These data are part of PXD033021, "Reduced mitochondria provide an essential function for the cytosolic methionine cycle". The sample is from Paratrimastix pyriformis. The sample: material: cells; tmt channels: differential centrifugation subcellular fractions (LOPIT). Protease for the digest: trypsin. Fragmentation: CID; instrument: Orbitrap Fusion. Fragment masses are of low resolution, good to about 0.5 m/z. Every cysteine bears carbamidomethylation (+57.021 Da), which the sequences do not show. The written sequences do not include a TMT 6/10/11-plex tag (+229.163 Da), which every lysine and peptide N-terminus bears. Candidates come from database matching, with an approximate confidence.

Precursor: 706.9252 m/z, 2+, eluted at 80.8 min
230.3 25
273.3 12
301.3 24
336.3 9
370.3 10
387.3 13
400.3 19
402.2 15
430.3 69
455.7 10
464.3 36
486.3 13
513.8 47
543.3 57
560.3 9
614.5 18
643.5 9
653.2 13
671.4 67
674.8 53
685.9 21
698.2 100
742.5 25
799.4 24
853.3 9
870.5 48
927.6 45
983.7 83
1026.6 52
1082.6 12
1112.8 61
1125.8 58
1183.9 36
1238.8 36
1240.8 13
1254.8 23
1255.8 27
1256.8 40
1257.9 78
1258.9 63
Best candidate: AELQQQVVLR
Confidence: confident
Modifications: only the fixed ones
Formula: C59[13C]4H110N17[15N]O18
Calculated monoisotopic mass: 1411.8350 Da
Backbone bonds with an ion: 8 of 9
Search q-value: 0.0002
From protein: Ribosome biogenesis ATPase RIX7 (PAPYR_3578, A0ABQ8US64)
Location: 628-637
Protein's organism: Paratrimastix pyriformis
Precursor neutral mass: 1411.836 Da
Residues whose order the peaks leave open: V8-L9
Matched peaks: 273.3 a1, 301.3 b1, 370.3 y3-NH3, 387.3 y3, 402.2 a2, 430.3 b2, 486.3 y4, 543.3 b3, 614.5 y5, 643.5 a4, 671.4 b4, 698.2 precursor-H2O++, 742.5 y6, 799.4 b5, 870.5 y7, 927.6 b6, 983.7 y8, 1026.6 b7, 1112.8 y9, 1238.8 b9